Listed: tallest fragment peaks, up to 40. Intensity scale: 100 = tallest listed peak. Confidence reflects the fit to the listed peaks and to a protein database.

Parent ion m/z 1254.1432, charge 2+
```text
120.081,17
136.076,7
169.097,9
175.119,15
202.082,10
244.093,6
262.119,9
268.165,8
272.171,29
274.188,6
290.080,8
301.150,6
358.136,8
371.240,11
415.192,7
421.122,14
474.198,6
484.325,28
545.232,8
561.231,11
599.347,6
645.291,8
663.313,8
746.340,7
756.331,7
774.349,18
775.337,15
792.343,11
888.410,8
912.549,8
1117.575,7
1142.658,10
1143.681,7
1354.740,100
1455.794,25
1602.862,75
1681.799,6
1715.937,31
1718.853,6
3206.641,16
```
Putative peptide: ETFNSNVIFTPDMVLSLDIVPR
Est. probability: 99%
Formula: C113H179N27O35S; Mass error: -2.4 ppm; Intensity explained: 69%; Backbone bonds with an ion: 11 of 21; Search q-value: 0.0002; Taxon: Bacillus subtilis; Residues the ladder does not order: E1-V7, P11-D12, M13-V14, L15-L17
Matched peaks: 175.119 [y_1+ +R], 272.171 [y_2+ +P], 371.240 [y_3+ +V], 484.325 [y_4+ +I], 599.347 [y_5+ +D], 912.549 [y_8+ +LSL], 1142.658 [y_10+ +MV], 1354.740 [y_12+ +PD], 1455.794 [y_13+ +T], 1602.862 [y_14+ +F], 1715.937 [y_15+ +I], 474.198 [b_4-H2O+], 561.231 [b_5-H2O+], 888.410 [b_8-NH3+], 202.082 [int. NS], 262.119 [int. FN], 301.150 [int. SNV], 415.192 [int. NSNV], 120.081 [imm. F]

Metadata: Species sampled: Bacillus subtilis subsp. subtilis str. 168. Cleaved with trypsin. Mass spectrometer used: Q Exactive.